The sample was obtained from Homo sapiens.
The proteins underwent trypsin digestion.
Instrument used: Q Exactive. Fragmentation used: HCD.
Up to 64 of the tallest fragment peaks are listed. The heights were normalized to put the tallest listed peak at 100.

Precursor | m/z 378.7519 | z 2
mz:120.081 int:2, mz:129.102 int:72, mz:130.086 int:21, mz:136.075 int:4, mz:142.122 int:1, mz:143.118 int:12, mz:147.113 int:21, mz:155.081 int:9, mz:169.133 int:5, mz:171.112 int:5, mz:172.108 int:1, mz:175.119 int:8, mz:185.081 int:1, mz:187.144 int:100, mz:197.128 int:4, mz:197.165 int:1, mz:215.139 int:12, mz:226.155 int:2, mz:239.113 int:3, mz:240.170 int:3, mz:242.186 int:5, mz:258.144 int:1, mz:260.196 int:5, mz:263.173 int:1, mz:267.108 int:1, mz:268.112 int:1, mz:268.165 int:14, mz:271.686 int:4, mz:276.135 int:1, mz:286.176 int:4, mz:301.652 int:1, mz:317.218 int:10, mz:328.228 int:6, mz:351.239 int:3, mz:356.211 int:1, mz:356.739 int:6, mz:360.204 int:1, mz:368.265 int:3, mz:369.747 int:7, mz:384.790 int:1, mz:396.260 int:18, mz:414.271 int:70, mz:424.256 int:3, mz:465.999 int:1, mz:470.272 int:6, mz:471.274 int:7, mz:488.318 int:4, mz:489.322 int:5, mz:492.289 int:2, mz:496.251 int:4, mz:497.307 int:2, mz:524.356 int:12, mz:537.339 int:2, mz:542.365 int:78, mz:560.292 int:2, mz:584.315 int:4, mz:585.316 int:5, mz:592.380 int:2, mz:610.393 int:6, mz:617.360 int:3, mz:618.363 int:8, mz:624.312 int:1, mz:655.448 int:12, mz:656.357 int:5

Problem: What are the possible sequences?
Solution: TLKPGIK
Match probability: 99%

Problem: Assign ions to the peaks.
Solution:
y(1)-H2O 129.10
y(1)-NH3 130.09
int GI-CO 143.12
y(1) 147.11
int PG 155.08
int GI 171.11
a(2) 187.14
b(2)-H2O 197.13
b(2) 215.14
int KP 226.16
y(2)-H2O 242.19
y(2) 260.20
y(5)-NH3²⁺ 263.17
int PGI 268.17
y(5)²⁺ 271.69
y(3) 317.22
y(6)²⁺ 328.23
parent-H2O²⁺ 369.75
y(4)-H2O 396.26
y(4) 414.27
b(5) 497.31
y(5) 542.37
b(6)-H2O 592.38
b(6) 610.39
y(6) 655.45

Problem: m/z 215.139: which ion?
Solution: That peak, m/z 215.139, is b(2): the first 2 residues (TL), charge 1+.

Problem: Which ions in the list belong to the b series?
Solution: b2, b5 and b6.

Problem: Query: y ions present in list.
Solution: y1, y2, y3, y4, y5 and y6.